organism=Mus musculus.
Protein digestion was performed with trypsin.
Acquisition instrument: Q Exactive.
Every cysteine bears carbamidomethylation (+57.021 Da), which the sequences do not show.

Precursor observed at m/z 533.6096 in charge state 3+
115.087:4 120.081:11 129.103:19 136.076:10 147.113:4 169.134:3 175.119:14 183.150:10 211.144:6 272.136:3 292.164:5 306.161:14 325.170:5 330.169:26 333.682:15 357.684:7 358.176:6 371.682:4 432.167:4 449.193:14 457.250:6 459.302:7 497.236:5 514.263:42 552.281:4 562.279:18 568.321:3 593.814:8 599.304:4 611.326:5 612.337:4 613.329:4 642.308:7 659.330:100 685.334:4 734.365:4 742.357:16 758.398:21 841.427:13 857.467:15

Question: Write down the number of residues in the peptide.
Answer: Length: 14 residues.

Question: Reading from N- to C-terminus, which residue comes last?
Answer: The residue is arginine (R).

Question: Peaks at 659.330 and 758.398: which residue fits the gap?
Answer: A gap of 99.068 fits valine (V), residue mass 99.068.

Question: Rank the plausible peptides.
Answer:
  GVKDNPMVVPLCNR (0.99)

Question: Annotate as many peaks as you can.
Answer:
659.330: y5
514.263: b5
330.169: y5(2+)
758.398: y6
129.103: a2
562.279: y4
742.357: b7
857.467: y7
449.193: y3
175.119: y1
306.161: b6(2+)
841.427: b8
183.150: int PL-CO
642.308: y5-NH3
211.144: int PL
358.176: int KDN
497.236: b5-NH3
432.167: y3-NH3
371.682: b7(2+)
272.136: y2-NH3

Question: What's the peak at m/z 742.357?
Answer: Ion b7 is the peak at m/z 742.357: the first 7 residues (GVKDNPM), charge 1+.

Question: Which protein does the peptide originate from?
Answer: Valine--tRNA ligase (Vars1, Q9Z1Q9), residues 651 to 664.

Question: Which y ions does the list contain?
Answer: y1, y3, y4, y5, y6 and y7.